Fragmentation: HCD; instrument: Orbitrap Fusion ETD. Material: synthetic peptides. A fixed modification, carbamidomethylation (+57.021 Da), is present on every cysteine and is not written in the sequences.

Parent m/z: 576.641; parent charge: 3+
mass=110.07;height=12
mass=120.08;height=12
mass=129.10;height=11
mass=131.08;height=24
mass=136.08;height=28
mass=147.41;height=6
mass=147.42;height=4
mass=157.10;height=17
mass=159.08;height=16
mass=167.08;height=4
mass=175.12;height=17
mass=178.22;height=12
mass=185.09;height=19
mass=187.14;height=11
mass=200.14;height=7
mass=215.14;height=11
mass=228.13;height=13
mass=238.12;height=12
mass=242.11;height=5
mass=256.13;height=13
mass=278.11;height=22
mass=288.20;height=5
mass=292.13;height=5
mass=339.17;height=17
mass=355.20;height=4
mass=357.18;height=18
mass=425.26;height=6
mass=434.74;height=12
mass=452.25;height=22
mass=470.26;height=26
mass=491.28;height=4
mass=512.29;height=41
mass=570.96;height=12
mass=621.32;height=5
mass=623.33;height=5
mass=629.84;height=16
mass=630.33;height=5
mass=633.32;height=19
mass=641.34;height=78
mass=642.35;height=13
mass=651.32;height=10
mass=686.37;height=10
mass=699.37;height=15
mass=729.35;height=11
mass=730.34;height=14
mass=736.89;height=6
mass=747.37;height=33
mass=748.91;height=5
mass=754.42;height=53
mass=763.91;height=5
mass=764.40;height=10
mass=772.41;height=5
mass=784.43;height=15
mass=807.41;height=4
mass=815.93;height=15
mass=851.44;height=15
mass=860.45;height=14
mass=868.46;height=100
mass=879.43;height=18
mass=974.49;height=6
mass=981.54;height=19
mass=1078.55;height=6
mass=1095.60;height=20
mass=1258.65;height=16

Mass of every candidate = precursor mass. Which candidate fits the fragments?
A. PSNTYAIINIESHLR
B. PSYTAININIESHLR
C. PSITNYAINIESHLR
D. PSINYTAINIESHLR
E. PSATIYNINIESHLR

E

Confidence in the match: 99%
Peaks accounted for:
* 110.07 = Imm-H
* 131.08 = internal-SA-CO
* 136.08 = Imm-Y
* 157.10 = a2
* 159.08 = internal-SA
* 167.08 = b2-H2O
* 175.12 = y1
* 185.09 = b2
* 187.14 = internal-TI-CO
* 215.14 = internal-TI
* 228.13 = a3
* 238.12 = b3-H2O
* 256.13 = b3
* 278.11 = internal-YN
* 288.20 = y2
* 339.17 = b4-H2O
* 357.18 = b4
* 425.26 = y3
* 434.74 = y7++
* 452.25 = b5-H2O
* 470.26 = b5
* 491.28 = y8++
* 512.29 = y4
* 570.96 = p-NH3+++
* 621.32 = y10-NH3++
* 623.33 = y5-H2O
* 629.84 = y10++
* 630.33 = y10++ isotope
* 633.32 = b6
* 641.34 = y5
* 642.35 = y5 isotope
* 686.37 = y11++
* 729.35 = b7-H2O
* 730.34 = b7-NH3
* 736.89 = y12++
* 747.37 = b7
* 754.42 = y6
* 763.91 = y13-NH3++
* 772.41 = y13++
* 807.41 = y14-NH3++
* 815.93 = y14++
* 851.44 = y7-NH3
* 860.45 = b8
* 868.46 = y7
* 974.49 = b9
* 981.54 = y8
* 1078.55 = y9-NH3
* 1095.60 = y9
* 1258.65 = y10